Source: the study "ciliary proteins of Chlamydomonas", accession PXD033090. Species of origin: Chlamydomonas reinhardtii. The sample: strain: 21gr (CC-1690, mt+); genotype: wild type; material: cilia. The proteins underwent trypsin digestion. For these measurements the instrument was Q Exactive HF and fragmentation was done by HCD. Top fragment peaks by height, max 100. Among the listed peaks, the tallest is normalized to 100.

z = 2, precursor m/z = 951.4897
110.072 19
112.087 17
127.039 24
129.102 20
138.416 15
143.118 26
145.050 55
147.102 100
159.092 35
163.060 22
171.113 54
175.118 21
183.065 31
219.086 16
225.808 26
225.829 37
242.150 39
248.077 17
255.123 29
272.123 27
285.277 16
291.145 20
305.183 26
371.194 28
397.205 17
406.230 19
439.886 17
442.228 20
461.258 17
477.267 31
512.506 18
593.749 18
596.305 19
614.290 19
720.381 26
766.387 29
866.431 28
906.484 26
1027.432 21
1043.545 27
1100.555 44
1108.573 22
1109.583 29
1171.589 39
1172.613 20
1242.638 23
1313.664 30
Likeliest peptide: AVAEAFAAAGHSVSGVATGTK, probability 99%
Modified residues: none | Calculated monoisotopic mass: 1900.9643 Da | Error: +0.3 ppm | Share of listed intensity explained: 45% | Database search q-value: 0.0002 | Protein: adenylate kinase (CHLRE_06g249900v5, A8HYW3) | Protein's organism: Chlamydomonas reinhardtii | Order not fixed by the main ion series: A1-V2, S12-V13, S14-V16, G19-K21
Interpreted peaks:
305.18  y3 +GTK
406.23  y4 +T
477.27  y5 +A
720.38  y8 +SGV
906.48  y10 +SV
1043.55  y11 +H
1100.56  y12 +G
1171.59  y13 +A
1242.64  y14 +A
1313.66  y15 +A
766.39  y17^2 +AF
866.43  y19^2 +AE
171.11  b2 +AV
242.15  b3 +A
371.19  b4 +E
442.23  b5 +A
129.10  y1-H2O
143.12  a2
272.12  int AEA
110.07  Imm-H